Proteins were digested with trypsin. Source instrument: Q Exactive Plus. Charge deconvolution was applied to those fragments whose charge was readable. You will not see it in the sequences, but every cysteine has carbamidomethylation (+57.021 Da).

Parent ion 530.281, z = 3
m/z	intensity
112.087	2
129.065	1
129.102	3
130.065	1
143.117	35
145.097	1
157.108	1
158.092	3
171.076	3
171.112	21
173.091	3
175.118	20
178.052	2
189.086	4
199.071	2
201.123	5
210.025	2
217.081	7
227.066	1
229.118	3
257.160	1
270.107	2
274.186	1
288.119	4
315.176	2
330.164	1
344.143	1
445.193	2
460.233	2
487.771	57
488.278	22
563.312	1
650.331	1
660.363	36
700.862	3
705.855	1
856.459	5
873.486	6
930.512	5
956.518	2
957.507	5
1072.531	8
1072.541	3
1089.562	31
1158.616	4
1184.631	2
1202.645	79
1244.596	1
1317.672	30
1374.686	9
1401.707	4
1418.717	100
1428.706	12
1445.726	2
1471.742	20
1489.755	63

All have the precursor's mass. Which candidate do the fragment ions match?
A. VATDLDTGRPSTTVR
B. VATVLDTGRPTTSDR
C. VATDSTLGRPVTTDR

Answer: A
b and y ions matched: 12 for A, 5 for B and 6 for C.

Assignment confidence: firm, 99%
What each peak is: 175.118 y1 | 274.186 y2 | 563.312 y5 | 660.363 y6 | 873.486 y8 | 487.771 y9++ | 1089.562 y10 | 1202.645 y11 | 1317.672 y12 | 1418.717 y13 | 1489.755 y14 | 171.112 b2 | 157.108 y1-H2O | 158.092 y1-NH3 | 257.160 y2-NH3 | 856.459 y8-NH3 | 956.518 y9-H2O | 957.507 y9-NH3 | 1072.541 y10-NH3 | 1184.631 y11-H2O | 650.331 y12-H2O++ | 700.862 y13-H2O++ | 1471.742 y14-H2O | 143.117 a2 | 145.097 internal AT-CO | 171.076 internal ST-H2O | 173.091 internal AT | 189.086 internal ST | 199.071 internal TD-H2O | 201.123 internal TV | 217.081 internal TD | 229.118 internal DL | 270.107 internal ATD-H2O | 288.119 internal ATD | 315.176 internal TGR | 330.164 internal TDL | 344.143 internal DLD | 445.193 internal TDLD | 112.087 immonium R-NH3